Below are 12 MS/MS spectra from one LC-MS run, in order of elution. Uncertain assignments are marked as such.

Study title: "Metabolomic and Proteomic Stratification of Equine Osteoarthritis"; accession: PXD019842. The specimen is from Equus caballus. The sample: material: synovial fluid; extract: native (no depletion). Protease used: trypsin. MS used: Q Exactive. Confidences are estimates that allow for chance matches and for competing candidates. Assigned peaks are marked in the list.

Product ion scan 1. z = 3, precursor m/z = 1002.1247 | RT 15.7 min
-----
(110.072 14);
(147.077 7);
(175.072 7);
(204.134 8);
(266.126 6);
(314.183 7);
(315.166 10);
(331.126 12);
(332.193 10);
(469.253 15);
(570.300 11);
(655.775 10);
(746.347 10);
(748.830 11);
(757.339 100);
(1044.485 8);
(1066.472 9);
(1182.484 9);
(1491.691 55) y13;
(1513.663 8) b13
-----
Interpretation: LEDLDNLDLEDIDTTDINLDEDILDD - very low

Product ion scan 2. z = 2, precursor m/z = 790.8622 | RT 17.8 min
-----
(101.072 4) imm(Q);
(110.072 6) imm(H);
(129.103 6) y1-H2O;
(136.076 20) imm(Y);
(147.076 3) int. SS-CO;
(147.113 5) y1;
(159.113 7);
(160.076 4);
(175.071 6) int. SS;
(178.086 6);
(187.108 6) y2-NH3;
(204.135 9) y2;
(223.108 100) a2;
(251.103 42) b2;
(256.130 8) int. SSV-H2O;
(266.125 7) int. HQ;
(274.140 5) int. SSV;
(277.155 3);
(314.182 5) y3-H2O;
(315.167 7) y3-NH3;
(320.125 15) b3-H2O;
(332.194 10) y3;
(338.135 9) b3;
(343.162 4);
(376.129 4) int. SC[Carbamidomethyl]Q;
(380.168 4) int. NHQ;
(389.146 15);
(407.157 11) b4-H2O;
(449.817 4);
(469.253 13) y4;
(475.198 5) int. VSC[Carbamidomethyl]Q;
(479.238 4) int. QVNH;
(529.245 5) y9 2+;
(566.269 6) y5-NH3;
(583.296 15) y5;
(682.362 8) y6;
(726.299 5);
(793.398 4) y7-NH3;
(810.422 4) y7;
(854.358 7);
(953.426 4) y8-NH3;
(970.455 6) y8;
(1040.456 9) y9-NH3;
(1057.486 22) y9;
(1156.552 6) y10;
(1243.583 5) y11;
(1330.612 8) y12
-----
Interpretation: SYSSVSC[Carbamidomethyl]QVNHQGK - moderate

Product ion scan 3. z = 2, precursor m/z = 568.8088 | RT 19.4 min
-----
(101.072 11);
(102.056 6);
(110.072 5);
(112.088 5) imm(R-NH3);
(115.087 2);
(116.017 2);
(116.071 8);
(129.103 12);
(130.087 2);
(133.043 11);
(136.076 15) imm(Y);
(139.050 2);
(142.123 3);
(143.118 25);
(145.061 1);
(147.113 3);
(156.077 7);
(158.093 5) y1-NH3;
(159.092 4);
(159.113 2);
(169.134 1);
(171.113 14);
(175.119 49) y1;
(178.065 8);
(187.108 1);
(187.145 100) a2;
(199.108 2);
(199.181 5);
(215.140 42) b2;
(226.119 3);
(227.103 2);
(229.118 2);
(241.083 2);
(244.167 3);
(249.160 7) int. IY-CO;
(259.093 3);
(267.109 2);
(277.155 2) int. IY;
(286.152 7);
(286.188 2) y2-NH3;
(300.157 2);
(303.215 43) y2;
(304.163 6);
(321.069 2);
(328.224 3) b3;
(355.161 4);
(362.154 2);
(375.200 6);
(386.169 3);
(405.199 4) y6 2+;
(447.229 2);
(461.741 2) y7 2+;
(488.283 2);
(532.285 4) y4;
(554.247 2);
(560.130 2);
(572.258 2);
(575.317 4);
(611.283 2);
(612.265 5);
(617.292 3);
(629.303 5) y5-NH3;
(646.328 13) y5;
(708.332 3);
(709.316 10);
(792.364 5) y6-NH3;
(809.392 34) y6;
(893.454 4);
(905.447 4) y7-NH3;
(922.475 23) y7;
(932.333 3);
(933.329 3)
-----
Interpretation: TLIYNNN[Deamidated]KR - very high
Mods: deamidation on N7; Formula: C49H81N15O16; Precursor mass error: +3.9 ppm

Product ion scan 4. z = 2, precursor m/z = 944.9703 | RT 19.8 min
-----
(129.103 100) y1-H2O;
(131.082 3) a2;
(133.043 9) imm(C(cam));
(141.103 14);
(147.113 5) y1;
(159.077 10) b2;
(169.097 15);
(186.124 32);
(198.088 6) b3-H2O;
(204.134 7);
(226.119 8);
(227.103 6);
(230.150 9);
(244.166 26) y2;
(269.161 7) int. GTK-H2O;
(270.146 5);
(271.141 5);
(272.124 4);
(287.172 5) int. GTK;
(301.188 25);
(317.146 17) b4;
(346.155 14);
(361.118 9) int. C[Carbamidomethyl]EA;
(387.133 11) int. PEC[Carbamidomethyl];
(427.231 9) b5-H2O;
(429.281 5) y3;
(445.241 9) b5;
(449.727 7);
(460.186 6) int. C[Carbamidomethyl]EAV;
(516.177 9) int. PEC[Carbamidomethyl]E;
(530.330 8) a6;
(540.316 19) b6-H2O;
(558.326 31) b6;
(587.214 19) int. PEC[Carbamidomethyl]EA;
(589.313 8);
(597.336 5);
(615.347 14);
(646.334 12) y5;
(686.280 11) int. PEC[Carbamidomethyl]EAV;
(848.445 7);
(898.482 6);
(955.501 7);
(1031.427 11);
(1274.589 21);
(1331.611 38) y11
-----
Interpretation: ASGTKLPEC[Carbamidomethyl]EAVC[Carbamidomethyl]GK[Carbamidomethyl]PK - very low; else ASGTKLPEC[Carbamidomethyl]E[Carbamidomethyl]AVC[Carbamidomethyl]GKPK - very low; else ASGTKLPE[Carbamidomethyl]C[Carbamidomethyl]EAVC[Carbamidomethyl]GKPK - very low
Localization is not certain.

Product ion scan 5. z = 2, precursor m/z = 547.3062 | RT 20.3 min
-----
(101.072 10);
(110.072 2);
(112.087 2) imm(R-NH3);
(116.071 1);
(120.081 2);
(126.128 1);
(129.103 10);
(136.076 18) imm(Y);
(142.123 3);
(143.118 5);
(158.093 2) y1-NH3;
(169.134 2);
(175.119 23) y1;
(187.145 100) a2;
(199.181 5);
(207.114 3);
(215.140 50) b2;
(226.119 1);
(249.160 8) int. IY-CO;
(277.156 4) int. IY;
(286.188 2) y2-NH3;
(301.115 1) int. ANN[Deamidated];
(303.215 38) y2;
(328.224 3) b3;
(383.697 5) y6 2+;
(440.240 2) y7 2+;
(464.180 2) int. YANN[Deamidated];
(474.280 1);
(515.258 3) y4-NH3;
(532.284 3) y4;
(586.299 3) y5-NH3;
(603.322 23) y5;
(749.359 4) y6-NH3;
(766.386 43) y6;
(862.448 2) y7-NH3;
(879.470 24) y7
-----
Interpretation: TLIYANN[Deamidated]KR - very high
Mods: deamidation on N7; Formula: C48H80N14O15; Precursor mass error: +4.6 ppm; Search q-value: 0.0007

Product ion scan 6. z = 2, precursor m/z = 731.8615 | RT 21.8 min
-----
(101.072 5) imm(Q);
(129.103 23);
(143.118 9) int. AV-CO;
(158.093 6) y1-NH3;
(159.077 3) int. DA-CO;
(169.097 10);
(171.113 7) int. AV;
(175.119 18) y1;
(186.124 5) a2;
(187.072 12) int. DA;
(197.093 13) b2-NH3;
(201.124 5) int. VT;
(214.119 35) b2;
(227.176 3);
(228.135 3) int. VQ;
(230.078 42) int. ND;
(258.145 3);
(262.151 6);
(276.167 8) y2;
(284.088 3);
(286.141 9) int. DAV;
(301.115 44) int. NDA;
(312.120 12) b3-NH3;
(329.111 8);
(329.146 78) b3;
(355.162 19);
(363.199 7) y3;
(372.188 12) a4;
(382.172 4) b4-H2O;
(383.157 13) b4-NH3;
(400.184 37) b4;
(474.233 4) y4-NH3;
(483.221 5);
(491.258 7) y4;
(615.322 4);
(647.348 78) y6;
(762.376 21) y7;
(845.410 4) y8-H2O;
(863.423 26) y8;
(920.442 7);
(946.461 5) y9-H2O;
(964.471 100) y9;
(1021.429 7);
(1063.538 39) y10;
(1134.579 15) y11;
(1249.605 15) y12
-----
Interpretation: VNDAVTTDGVQSTR - moderate

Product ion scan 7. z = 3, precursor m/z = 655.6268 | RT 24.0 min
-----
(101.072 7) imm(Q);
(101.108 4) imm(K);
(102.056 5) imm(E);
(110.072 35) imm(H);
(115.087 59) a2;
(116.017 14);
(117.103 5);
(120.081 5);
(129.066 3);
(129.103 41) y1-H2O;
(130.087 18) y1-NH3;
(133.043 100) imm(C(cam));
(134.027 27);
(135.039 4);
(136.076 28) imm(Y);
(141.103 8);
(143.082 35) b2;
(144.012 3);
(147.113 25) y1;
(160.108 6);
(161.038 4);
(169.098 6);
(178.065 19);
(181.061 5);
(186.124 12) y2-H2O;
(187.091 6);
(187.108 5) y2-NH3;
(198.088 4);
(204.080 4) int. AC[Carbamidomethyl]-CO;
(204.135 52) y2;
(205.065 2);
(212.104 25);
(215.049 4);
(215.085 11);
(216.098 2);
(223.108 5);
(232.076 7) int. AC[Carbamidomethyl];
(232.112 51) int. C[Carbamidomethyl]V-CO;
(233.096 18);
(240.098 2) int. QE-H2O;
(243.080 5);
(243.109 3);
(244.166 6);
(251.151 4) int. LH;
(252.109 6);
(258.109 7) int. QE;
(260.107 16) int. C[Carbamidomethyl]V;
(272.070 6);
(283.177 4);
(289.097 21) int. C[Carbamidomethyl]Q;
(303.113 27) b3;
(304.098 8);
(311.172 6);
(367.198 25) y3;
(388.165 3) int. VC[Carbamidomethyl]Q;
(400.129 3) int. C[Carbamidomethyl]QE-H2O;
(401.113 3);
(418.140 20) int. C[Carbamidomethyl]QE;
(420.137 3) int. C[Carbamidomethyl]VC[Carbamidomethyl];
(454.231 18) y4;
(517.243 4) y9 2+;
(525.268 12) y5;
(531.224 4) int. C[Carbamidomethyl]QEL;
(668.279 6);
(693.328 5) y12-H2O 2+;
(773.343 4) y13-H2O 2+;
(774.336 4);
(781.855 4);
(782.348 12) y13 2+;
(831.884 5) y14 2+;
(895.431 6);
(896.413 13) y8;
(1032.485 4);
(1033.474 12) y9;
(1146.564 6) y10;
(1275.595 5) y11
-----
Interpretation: AAC[Carbamidomethyl]VC[Carbamidomethyl]QELHN[Deamidated]QQASYGK - low; else AAC[Carbamidomethyl]VC[Carbamidomethyl]QELHNQ[Deamidated]QASYGK - very low; else AAC[Carbamidomethyl]VC[Carbamidomethyl]QELHNQQ[Deamidated]ASYGK - very low
Localization is not certain.

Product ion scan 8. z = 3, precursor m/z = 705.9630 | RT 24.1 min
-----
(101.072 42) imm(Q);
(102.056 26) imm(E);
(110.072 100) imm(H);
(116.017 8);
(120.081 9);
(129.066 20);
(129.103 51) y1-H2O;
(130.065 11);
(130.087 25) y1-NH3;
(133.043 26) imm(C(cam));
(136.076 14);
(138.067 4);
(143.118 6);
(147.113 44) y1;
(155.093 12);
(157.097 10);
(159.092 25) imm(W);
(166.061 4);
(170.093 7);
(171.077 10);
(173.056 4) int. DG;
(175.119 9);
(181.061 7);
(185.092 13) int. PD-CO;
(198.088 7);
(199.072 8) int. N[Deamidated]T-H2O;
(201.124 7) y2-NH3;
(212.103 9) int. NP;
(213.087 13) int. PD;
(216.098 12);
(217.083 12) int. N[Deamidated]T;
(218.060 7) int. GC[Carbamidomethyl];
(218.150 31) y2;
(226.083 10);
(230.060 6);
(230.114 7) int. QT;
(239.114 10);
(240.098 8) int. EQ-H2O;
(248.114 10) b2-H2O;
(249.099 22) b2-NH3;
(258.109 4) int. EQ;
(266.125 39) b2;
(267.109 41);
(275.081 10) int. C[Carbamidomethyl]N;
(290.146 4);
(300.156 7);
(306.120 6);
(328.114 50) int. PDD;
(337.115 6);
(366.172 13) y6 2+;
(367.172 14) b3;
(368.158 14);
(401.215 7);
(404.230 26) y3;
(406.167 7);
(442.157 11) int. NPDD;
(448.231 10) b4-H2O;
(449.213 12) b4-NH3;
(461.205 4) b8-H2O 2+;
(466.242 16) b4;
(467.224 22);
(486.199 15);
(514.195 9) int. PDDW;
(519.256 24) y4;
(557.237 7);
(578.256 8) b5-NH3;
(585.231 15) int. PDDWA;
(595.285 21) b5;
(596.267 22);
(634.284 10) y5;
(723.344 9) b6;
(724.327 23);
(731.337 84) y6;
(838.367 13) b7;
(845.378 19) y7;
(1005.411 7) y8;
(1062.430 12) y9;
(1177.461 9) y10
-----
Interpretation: HQTVEQN[Deamidated]TDGC[Carbamidomethyl]NPDDWAK - low; else HQTVEQ[Deamidated]NTDGC[Carbamidomethyl]NPDDWAK - very low
Localization is not certain.

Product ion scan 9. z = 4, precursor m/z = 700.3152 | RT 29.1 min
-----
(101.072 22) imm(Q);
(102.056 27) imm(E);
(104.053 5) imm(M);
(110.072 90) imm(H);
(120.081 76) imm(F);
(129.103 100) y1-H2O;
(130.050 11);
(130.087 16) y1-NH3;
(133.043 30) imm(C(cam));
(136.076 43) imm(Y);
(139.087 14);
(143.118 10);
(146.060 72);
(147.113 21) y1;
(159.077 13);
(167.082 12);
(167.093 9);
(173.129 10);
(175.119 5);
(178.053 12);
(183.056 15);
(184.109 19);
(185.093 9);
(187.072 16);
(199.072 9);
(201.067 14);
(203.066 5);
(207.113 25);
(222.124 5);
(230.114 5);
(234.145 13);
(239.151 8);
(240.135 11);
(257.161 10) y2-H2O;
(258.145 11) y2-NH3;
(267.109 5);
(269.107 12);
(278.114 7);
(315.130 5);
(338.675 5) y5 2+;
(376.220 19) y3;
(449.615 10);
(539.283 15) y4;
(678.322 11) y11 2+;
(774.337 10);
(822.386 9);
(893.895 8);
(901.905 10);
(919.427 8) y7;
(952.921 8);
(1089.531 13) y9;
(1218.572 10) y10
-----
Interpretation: WKQ[Deamidated]GESFTC[Carbamidomethyl]AVM[Oxidation]HEAVENHYTQK as its M+1 isotope - moderate; else WKQGESFTC[Carbamidomethyl]AVM[Oxidation]HEAVENHYTQK as its M+2 isotope - very low; else W[Oxidation]KQGESFTC[Carbamidomethyl]AVMHEAVENHYTQK as its M+2 isotope - very low

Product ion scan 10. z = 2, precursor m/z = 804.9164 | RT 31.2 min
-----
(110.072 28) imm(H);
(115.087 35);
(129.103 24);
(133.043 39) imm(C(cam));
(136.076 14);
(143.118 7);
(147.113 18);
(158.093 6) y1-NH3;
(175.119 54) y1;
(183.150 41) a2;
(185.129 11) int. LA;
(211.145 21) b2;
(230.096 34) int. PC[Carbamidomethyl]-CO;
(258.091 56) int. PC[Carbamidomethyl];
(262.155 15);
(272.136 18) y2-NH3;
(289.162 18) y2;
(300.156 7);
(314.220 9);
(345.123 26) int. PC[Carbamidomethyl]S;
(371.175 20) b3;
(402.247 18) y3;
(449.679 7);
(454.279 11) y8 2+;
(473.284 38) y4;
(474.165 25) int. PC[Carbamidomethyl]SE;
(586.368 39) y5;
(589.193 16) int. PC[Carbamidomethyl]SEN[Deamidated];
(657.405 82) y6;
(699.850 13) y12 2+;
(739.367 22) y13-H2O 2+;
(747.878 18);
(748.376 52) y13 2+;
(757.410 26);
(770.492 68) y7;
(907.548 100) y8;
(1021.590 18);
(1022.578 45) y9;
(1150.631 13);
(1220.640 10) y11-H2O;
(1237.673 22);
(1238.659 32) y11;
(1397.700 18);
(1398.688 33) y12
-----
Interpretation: LPC[Carbamidomethyl]SEN[Deamidated]HLALALNR - moderate

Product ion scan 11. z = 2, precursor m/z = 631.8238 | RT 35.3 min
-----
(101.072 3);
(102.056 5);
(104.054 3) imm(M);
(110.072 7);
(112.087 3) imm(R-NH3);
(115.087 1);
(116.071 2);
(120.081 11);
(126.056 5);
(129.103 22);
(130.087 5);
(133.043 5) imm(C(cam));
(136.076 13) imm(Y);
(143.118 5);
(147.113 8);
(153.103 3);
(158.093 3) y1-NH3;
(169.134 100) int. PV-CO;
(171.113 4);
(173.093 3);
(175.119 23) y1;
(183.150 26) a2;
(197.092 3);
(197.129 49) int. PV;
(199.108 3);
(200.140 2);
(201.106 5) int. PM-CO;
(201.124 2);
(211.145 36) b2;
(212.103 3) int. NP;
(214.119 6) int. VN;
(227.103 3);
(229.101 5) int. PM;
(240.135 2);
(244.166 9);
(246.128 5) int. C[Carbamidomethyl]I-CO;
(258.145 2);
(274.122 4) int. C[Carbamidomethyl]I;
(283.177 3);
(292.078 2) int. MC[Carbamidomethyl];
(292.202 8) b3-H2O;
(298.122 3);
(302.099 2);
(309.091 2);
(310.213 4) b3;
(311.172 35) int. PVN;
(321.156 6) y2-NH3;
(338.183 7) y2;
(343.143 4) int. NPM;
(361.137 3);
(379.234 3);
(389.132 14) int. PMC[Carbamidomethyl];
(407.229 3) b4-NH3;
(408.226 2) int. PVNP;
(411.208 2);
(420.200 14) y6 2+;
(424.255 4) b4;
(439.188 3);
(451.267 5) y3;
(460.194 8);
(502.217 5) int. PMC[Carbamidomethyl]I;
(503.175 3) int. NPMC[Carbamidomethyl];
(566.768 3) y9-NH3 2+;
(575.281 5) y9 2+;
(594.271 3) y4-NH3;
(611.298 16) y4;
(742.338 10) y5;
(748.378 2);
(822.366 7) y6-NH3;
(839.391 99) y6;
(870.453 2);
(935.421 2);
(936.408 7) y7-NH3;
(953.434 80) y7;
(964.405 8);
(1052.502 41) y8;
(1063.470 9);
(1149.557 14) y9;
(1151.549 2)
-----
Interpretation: IPVNPMC[Carbamidomethyl]IYR - very high
Mods: carbamidomethylation on C7; Formula: C56H91N15O14S2; Precursor mass error: +1.5 ppm; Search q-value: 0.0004; Cleavage: one end was not made by the enzyme

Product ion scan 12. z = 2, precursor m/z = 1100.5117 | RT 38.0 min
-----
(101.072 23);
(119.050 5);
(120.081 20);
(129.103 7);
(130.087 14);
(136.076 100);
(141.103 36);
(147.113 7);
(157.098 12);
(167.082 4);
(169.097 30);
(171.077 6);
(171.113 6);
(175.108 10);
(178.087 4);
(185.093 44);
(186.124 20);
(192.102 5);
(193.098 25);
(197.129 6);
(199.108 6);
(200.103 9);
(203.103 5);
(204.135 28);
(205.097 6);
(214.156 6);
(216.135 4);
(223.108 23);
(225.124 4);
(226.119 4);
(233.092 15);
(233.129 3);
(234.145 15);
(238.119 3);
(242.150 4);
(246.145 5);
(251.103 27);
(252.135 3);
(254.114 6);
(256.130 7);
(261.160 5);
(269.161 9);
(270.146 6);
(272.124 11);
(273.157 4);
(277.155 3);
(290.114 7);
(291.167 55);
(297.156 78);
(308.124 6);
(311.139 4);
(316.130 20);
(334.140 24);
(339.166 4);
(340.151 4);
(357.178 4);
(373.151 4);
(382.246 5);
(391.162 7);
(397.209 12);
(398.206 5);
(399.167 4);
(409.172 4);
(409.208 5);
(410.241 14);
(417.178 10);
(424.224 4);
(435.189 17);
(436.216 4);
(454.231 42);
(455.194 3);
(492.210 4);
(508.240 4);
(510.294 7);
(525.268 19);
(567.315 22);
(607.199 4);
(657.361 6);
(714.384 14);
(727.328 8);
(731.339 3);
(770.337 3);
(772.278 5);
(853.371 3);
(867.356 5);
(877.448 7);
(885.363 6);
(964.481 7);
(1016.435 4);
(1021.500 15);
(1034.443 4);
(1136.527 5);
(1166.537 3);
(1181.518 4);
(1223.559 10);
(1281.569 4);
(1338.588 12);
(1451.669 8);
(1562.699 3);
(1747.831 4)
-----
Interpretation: no confident match